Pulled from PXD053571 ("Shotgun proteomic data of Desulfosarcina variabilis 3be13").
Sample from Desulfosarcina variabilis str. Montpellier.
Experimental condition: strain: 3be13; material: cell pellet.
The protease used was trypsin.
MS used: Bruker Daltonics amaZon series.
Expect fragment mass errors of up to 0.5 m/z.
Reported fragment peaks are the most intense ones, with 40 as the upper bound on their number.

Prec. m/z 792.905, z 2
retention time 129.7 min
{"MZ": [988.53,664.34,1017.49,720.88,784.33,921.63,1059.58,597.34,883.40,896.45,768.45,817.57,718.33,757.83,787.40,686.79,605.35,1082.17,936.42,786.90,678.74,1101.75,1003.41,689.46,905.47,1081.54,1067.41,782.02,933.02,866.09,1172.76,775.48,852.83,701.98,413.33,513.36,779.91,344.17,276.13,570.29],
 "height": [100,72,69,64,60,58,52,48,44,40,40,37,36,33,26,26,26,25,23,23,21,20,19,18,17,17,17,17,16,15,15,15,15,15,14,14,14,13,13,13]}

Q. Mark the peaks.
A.
  784.33 prec-H2O++
  1059.58 y8
  896.45 y7
  768.45 y6
  817.57 b7
  605.35 y5
  689.46 b6
  1172.76 y9
  413.33 b4
  276.13 y2

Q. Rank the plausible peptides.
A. LVEALYQYDTLTR (99%)

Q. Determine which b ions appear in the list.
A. b4, b6 and b7.

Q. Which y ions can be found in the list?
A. y2, y5, y6, y7, y8 and y9.